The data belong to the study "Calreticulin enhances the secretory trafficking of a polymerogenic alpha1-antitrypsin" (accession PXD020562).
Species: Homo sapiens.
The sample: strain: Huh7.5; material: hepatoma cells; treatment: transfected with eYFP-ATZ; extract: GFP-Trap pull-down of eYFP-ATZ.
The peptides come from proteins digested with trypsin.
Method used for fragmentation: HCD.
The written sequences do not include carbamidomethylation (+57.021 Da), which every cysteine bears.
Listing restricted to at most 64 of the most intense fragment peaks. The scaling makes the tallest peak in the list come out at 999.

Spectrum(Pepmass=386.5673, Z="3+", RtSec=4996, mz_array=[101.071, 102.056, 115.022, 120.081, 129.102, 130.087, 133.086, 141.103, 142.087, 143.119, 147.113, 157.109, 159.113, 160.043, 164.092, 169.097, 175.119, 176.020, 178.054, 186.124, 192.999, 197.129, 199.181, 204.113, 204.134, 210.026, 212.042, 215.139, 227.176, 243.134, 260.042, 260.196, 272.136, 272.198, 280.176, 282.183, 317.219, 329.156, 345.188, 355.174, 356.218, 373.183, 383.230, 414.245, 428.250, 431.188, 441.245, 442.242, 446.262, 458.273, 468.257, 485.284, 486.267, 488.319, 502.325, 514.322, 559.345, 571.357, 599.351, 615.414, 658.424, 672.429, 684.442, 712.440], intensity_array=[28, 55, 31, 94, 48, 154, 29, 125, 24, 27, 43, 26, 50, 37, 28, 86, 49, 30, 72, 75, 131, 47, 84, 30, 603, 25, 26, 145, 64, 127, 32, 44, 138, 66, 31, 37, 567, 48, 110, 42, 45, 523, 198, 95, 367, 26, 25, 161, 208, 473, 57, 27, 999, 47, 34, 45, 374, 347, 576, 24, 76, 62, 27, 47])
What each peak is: 147.11 y1+ +K; 260.20 y2+ +L; 317.22 y3+ +G; 159.11 y3++; 446.26 y4+ +E; 559.35 y5+ +L; 280.18 y5++; 672.43 y6+ +L; 486.27 b4+; 599.35 b5+ +L; 712.44 b6+ +L; 129.10 y1-H2O+; 130.09 y1-NH3+; 428.25 y4-H2O+; 468.26 b4-H2O+; 441.25 b8-NH3++; 458.27 a4+; 571.36 a5+; 684.44 a6+; 199.18 int LL-CO; 215.14 int EL-CO; 227.18 int LL; 243.13 int EL; 356.22 int ELL; 102.06 immonium E
Possible sequences:
* SLRELLEGLK [moderate, 65%]
* SLRELELGLK [very weak, 10%]
The order of two neighbouring residues is in doubt.
Measured neutral mass: 1156.680 Da